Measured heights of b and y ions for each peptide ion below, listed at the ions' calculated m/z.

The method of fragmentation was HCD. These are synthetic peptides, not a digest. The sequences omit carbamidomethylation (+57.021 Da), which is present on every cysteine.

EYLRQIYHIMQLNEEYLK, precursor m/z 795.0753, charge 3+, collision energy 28
147.113 14 y1
260.197 14 y2
423.260 7 y3
552.285 100 b8^2
608.827 50 b9^2
674.348 21 b10^2
709.361 14 y11^2
738.377 29 b11^2
794.919 29 b12^2
803.441 14 b6
908.472 14 y7
916.462 14 b14^2
966.504 29 b7
980.983 29 b15^2
1036.531 21 y8
1062.515 14 b16^2
1103.563 14 b8
1167.571 36 y9
1280.656 14 y10

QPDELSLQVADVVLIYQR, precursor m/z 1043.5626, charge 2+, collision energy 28
175.119 14 y1
303.178 5 y2
466.241 86 y3
470.188 5 b4
579.325 50 y4
583.272 9 b5
692.409 50 y5
783.388 14 b7
791.477 32 y6
890.546 27 y7
1005.573 32 y8
1010.515 5 b9
1076.610 100 y9
1175.678 73 y10
1303.737 73 y11
1416.821 27 y12
1503.853 45 y13

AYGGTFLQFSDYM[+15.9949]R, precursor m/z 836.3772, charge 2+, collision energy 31
175.119 23 y1
235.108 44 b2
292.129 17 b3
322.154 11 y2
349.151 6 b4
450.198 8 b5
485.218 44 y3
538.247 4 y8^2
597.267 13 b6
600.245 17 y4
687.277 67 y5
710.351 8 b7
834.345 100 y6
962.404 100 y7
1075.488 69 y8
1222.556 38 y9
1323.604 7 y10
1380.625 8 y11
1437.647 25 y12

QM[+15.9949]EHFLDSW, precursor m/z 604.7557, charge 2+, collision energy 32
205.097 100 y1
276.101 3 b2
292.129 60 y2
345.139 3 b5^2
407.156 4 y3
459.195 9 b7^2
542.203 11 b4
689.271 11 b5
802.355 10 b6
917.382 10 b7
933.410 3 y7
1004.414 10 b8

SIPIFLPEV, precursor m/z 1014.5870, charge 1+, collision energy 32
201.123 6 b2
247.129 4 y2
298.176 16 b3
344.182 100 y3
411.260 11 b4
457.266 21 y4
558.329 28 b5
671.413 4 b6
814.471 6 y7

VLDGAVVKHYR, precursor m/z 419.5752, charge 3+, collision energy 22
175.119 1 y1
213.160 9 b2
465.269 12 y8^2
475.241 2 y3
522.783 100 y9^2
579.325 52 y10^2
603.336 2 y4
654.382 2 b7
702.405 4 y5
801.473 1 y6

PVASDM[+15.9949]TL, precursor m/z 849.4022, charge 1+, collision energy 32
197.128 90 b2
233.150 10 y2
268.166 80 b3
355.198 40 b4
380.185 20 y3
470.225 100 b5
495.212 7 y4
582.244 8 y5
617.260 33 b6
653.281 19 y6
718.308 13 b7

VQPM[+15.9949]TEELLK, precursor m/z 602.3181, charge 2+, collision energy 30
147.113 3 y1
228.134 39 b2
260.197 2 y2
373.281 1 y3
488.755 100 y8^2
502.324 2 y4
631.366 1 y5
732.414 7 y6
879.449 4 y7
976.502 81 y8

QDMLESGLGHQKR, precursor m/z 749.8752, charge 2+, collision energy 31
175.119 46 y1
244.093 50 b2
303.214 12 y2
375.133 58 b3
431.272 21 y3
441.749 17 y8^2
488.217 12 b4
506.270 12 y9^2
562.812 8 y10^2
568.331 12 y4
625.353 54 y5
628.332 46 y11^2
685.846 12 y12^2
738.437 12 y6
795.458 46 y7
882.490 100 y8
1011.533 83 y9
1124.617 38 y10
1255.658 12 y11
1324.631 8 b12

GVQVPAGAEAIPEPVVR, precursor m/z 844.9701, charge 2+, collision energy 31
157.097 14 b2
175.119 3 y1
285.156 71 b3
384.224 7 b4
470.309 12 y4
653.362 11 y13^2
680.373 2 b8
696.404 42 y6
702.896 1 y14^2
809.488 7 y7
880.525 9 y8
993.536 1 b11
1009.568 9 y9
1080.605 4 y10
1137.626 11 y11
1208.663 6 y12
1305.716 100 y13
1404.785 4 y14

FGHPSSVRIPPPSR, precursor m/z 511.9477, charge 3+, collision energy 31
175.119 3 y1
342.156 14 b3
434.725 1 b8^2
456.257 1 y4
548.317 4 y10^2
553.309 4 y5
596.844 100 y11^2
665.373 4 y12^2
666.393 2 y6
693.884 3 y13^2
712.341 1 b7

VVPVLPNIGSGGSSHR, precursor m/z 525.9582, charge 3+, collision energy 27
175.119 3 y1
199.144 24 b2
272.135 3 y5^2
300.646 7 y6^2
344.162 11 y7^2
372.673 13 y8^2
399.210 1 y3
429.215 3 y9^2
486.242 4 y4
534.763 66 y11^2
543.263 9 y5
591.305 59 y12^2
600.285 17 y6
640.839 7 y13^2
687.317 17 y7
689.365 100 y14^2
744.338 29 y8
857.422 4 y9
971.465 3 y10
1068.518 37 y11
1181.602 3 y12

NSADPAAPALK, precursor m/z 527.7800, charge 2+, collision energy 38
147.113 9 y1
202.082 38 b2
260.197 18 y2
273.119 11 b3
331.234 6 y3
334.211 21 y7^2
388.146 4 b4
428.287 100 y4
499.324 22 y5
570.361 13 y6
667.414 64 y7
782.441 10 y8
853.478 5 y9